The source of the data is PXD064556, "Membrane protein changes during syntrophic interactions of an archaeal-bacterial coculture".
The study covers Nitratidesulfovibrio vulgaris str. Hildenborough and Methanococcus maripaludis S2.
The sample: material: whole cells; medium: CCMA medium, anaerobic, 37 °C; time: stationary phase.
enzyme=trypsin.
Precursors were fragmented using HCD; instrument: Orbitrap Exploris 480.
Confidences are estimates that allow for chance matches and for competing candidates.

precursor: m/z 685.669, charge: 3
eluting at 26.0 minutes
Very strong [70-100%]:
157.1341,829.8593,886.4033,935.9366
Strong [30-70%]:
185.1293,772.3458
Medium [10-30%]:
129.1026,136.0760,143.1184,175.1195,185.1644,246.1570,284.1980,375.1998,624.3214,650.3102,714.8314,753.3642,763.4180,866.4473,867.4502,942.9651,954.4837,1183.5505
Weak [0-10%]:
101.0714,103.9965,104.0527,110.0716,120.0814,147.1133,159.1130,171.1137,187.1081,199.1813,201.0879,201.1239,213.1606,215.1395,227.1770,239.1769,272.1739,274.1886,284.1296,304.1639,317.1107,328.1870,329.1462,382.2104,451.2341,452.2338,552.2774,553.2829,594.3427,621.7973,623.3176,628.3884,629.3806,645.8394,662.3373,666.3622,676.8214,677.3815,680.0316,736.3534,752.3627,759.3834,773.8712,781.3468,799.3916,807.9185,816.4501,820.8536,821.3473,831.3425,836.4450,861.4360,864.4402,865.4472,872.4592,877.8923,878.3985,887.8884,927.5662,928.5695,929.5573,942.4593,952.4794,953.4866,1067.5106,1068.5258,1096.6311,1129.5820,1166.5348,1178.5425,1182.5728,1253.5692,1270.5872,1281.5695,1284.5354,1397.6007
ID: AIVIDDEGGTRFGYADEAR [99%]
Calculated monoisotopic mass: 2053.9705 Da | Bonds covered: 11 of 18 | Taxon: Nitratidesulfovibrio vulgaris | Stretches of unproven order: A1-I2, G9-F12, G13-D16
Matched peaks: y17++ = 935.9366 | y16++ = 886.4033 | y15++ = 829.8593 | a2 = 157.1341 | b2 = 185.1293 | y14++ = 772.3458 | y13++ = 714.8314 | int. IV-CO = 185.1644 | b3 = 284.1980 | y12++ = 650.3102 | y3 = 375.1998 | y1 = 175.1195 | y2 = 246.1570 | immonium Y = 136.0760 | int. IV = 213.1606 | immonium F = 120.0814 | y15-NH3++ = 821.3473 | y7 = 781.3468 | y16-NH3++ iso1 = 878.3985 | y11++ = 621.7973 | int. VID = 328.1870 | y15-H2O++ = 820.8536 | y16-NH3++ = 877.8923 | int. EA = 201.0879
Further peaks fit a co-eluting peptide: VSDNSLEATFER/2 at m/z 684.33, with b2 = 187.1081 | y2 = 304.1639 | y3 = 451.2341 | y4 = 552.2774 | y5 = 623.3176 | y6 = 752.3627 | y7 = 865.4472 | y8 = 952.4794